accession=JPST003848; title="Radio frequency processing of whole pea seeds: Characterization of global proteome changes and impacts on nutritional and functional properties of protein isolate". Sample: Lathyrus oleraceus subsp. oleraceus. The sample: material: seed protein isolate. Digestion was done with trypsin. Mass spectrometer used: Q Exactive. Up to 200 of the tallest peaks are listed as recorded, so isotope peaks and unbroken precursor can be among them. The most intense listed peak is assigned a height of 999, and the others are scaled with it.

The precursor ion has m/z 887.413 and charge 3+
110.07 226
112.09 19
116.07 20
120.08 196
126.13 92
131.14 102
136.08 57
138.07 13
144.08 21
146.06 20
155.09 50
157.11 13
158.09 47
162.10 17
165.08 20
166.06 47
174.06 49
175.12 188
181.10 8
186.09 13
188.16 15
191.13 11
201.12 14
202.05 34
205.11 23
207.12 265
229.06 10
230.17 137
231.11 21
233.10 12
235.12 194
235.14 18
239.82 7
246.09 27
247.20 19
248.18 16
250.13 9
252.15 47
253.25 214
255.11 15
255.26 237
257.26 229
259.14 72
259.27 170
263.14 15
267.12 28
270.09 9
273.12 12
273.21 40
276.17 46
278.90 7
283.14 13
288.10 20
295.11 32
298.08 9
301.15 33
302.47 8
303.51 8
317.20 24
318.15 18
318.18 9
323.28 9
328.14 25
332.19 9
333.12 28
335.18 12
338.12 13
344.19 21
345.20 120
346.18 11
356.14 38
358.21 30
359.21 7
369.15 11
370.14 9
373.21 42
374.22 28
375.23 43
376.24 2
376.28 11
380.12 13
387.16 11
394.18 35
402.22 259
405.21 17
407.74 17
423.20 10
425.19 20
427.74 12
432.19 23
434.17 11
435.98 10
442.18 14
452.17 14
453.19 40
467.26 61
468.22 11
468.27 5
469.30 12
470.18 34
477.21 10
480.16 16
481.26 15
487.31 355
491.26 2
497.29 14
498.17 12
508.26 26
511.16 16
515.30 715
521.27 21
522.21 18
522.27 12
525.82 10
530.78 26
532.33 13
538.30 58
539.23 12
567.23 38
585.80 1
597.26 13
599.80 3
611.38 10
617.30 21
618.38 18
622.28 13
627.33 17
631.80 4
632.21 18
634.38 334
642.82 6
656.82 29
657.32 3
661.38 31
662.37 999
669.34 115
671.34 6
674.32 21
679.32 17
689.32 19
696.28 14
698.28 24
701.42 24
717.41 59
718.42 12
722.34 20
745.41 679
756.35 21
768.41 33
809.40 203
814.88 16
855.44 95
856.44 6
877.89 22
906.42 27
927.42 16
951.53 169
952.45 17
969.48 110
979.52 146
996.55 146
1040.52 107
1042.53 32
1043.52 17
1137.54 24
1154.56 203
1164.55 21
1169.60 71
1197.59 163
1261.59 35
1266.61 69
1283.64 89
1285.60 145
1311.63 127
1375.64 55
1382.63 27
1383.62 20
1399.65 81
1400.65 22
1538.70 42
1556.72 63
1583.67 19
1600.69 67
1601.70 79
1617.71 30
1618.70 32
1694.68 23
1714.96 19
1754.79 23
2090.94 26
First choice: [+229.1629]-DGIFM[+15.9949]PHW[+31.9898]NMNANSVMYVTR [90%]
Calculated monoisotopic mass: 2659.2184 Da
Bond coverage: 19 of 19
From protein: Cupin type-1 domain-containing protein (KIW84_032049, A0A9D4XTC5)
Protein positions: 435-454
Species: Pisum sativum
Residues the ladder does not order: none
Peak annotations: 110.07 [H immonium], 112.09 [R-NH3 immonium], 120.08 [F immonium], 126.13 [tag reporter], 131.14 [tag reporter], 136.08 [Y immonium], 157.11 [y1-H2O], 158.09 [y1-NH3], 175.12 [y1], 186.09 [internal NA], 201.12 [internal VT], 207.12 [internal PH-CO], 230.17 [whole tag], 231.11 [internal VM], 235.12 [internal PH], 235.14 [internal YV-CO], 246.09 [internal NM], 255.11 [internal ANS-H2O], 259.14 [y2-NH3], 263.14 [internal YV], 267.12 [internal FM[+15.9949]-CO], 273.12 [internal ANS], 276.17 [y2], 283.14 [internal NSV-H2O], 295.11 [internal FM[+15.9949]], 301.15 [internal NSV], 317.20 [a1], 318.15 [internal SVM], 318.18 [internal GIF], 328.14 [internal HW[+31.9898]-CO], 333.12 [internal W[+31.9898]N], 345.20 [b1], 356.14 [internal HW[+31.9898]], 358.21 [y3-NH3], 359.21 [y3-NH3 M+1], 374.22 [a2], 375.23 [y3], 376.24 [y3 M+1], 387.16 [internal NANS], 394.18 [internal VMY], 402.22 [b2], 432.19 [internal NSVM], 453.19 [internal PHW[+31.9898]], 470.18 [internal HW[+31.9898]N], 487.31 [a3], 497.29 [b3-H2O], 515.30 [b3], 538.30 [y4], 567.23 [internal PHW[+31.9898]N], 634.38 [a4], 662.37 [b4], 669.34 [y5], 679.32 [b9-H2O 2+], 698.28 [internal PHW[+31.9898]NM], 745.41 [b5-CH4SO], 768.41 [y6], 809.40 [b5], 855.44 [y7], 856.44 [y7 M+1], 877.89 [y14 2+], 952.45 [y8-NH3], 969.48 [y8], 979.52 [b7-CH4SO], 1040.52 [y9], 1137.54 [y10-NH3], 1154.56 [y10], 1197.59 [b8-CH4SO], 1261.59 [b8], 1285.60 [y11], 1311.63 [b9-CH4SO], 1375.64 [b9], 1382.63 [y12-NH3], 1399.65 [y12], 1400.65 [y12 M+1], 1556.72 [b11-CH4SO], 1600.69 [y13-NH3], 1601.70 [y13-NH3 M+1], 1617.71 [y13]